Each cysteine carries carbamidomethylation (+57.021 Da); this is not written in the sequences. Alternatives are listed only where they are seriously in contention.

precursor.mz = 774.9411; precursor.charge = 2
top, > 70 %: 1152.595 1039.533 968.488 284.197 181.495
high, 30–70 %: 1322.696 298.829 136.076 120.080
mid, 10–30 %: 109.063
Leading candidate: ILGLLAGFLSSSGASR, tentative; or IIGLLAGFLSSSGASR, tentative
Leucine and isoleucine cannot be told apart here.
Identified fragments (top candidate):
  968.488 y10
  1039.533 y11
  1152.595 y12
  1322.696 y14
  284.197 b3
  120.080 F immonium

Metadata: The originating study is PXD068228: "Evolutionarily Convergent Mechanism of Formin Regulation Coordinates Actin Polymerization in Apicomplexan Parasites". Species: Toxoplasma gondii ME49. Sample conditions: strain: ME49; extract: in-gel tryptic digest. The proteins underwent trypsin digestion. What were the spectra measured on? Orbitrap Eclipse.